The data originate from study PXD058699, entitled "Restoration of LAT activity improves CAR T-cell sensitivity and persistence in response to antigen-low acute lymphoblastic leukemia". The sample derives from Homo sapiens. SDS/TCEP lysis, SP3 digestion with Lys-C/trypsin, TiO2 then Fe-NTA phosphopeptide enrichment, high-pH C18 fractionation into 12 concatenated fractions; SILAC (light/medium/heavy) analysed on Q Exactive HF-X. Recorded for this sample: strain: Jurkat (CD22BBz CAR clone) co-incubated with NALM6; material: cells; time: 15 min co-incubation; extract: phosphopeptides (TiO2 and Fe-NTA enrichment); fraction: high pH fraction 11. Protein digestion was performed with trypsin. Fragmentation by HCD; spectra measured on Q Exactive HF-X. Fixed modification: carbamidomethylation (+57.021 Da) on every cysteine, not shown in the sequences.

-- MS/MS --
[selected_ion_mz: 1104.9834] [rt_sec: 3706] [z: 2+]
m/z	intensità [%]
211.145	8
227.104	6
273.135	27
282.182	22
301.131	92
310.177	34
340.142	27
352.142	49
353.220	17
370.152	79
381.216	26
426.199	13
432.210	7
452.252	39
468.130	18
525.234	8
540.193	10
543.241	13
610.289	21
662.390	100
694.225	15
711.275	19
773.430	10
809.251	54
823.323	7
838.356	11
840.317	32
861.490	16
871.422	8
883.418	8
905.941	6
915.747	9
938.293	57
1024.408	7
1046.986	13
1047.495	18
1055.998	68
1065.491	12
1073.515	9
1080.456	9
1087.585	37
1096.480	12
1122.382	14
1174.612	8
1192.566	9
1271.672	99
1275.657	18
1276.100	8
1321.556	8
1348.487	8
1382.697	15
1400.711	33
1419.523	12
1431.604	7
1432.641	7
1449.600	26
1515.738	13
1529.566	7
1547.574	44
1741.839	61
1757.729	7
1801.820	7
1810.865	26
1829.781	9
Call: HYS(ph)PEDEPSPEAQPIAAYK
ID confidence: 0.99
Molecular formula: C95H138N23O36P | Calculated monoisotopic mass: 2207.9412 Da | Precursor error: +5.0 ppm | Explained intensity: 82% | Bond coverage: 13 of 18 | Source protein: Uncharacterized protein FLJ45252 (Q6ZSR9) | Position in protein: 292-310 | Taxon: Homo sapiens | Observed mass: 2207.952 Da
Ion assignments:
y6	662.390
y12	1271.672
b2	301.131
b3-H3PO4	370.152
p-H3PO4^2+	1055.998
y16	1741.839
b7	938.293
b6	809.251
b13	1547.574
y4	452.252
y10	1087.585
y2	310.177
y13	1400.711
b7-H3PO4	840.317
a2	273.135
b13-H3PO4	1449.600
y3	381.216
y17-H3PO4	1810.865
internal PIA	282.182
internal PSPEAQ	610.289
b6-H3PO4	711.275
b3	468.130
internal PIAA	353.220
y8	861.490
y13-H2O	1382.697
b5	694.225
b9	1122.382
internal PEAQ	426.199
y14	1515.738
p-NH3^2+	1096.480
b12	1419.523
y7-NH3	773.430
internal PI	211.145
b11	1348.487
y16^2+	871.422
b12-H3PO4	1321.556
y11	1174.612
b17-H3PO4	1801.820
b13-H2O	1529.566
b9-H3PO4	1024.408
b15	1757.729
internal PE	227.104
y17-H3PO4^2+	905.941